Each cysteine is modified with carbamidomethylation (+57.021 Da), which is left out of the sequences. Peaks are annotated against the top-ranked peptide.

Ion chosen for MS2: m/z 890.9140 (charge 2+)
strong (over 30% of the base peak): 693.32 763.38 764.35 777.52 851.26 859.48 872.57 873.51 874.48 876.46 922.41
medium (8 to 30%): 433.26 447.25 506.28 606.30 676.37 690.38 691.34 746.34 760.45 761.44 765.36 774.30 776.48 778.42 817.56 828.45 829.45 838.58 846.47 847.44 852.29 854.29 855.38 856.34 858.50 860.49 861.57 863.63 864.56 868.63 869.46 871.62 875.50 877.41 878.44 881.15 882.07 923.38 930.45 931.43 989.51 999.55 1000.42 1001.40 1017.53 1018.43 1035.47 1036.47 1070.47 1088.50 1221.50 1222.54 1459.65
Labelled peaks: y5 (606.30) | y6 (693.32) | y7 (764.35) | y8 (851.26) | y9 (922.41) | y10 (1035.47) | y12 (1221.50) | b7 (746.34) | b8 (859.48) | b9 (930.45) | b10 (1017.53) | b11 (1088.50) | y10-NH3 (1018.43) | b10-H2O (999.55) | b11-H2O (1070.47) | a10 (989.51) | y7 isotope (765.36) | y8 isotope (852.29) | b8 isotope (860.49) | y9 isotope (923.38) | b9 isotope (931.43) | y10 isotope (1036.47) | y12 isotope (1222.54)
Proposed peptide: VTDIMGEIASASDEQSK (0.99)
Monoisotopic mass: 1779.8197 Da
Stretches of unproven order: V1-M5, G6-E7, D13-K17

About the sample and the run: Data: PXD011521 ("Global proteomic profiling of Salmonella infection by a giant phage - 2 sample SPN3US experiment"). Enzymatic digestion was performed using trypsin. Acquisition instrument: LTQ Orbitrap Velos. Fragment m/z values are accurate only to about 0.5.